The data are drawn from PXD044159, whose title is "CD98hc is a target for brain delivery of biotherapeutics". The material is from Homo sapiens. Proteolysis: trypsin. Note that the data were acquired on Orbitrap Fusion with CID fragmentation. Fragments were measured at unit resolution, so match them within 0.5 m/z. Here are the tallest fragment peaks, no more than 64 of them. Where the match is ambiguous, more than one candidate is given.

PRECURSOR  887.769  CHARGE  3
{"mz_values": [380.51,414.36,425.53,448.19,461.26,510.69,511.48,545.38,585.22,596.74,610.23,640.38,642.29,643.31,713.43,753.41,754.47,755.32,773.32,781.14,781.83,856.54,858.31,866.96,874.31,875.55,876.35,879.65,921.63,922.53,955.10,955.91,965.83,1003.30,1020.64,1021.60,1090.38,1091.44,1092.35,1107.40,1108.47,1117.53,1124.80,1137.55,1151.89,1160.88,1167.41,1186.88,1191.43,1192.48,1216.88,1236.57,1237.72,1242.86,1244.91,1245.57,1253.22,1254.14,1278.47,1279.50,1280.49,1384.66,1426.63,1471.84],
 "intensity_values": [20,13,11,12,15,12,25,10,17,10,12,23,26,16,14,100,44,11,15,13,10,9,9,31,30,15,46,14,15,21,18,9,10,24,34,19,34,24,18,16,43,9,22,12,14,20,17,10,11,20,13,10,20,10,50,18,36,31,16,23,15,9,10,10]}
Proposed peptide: (+229.16)-LAPELPAVSEFSTSETMGHSADR
Confidence: 0.99
Next best: none in contention
Modifications: a TMT 6/10/11-plex tag on the N-terminus; Theoretical neutral mass: 2660.2955 Da; Backbone bonds with an ion: 16 of 22; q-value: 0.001; Protein's organism: Homo sapiens; Observed mass: 2660.285 Da; Peptide ends: one end was not made by the enzyme
Ion assignments: 414.36 b2 | 448.19 y4 | 585.22 y5 | 596.74 y11^2 | 640.38 b4 | 642.29 y6 | 713.43 y13^2 | 753.41 b5 | 754.47 b5+i | 773.32 y7 | 874.31 y8 | 921.63 b7 | 955.10 y18^2 | 1003.30 y9 | 1020.64 b8 | 1021.60 b8+i | 1090.38 y10 | 1091.44 y10+i | 1124.80 y21^2 | 1186.88 b21^2 | 1191.43 y11 | 1236.57 b10 | 1278.47 y12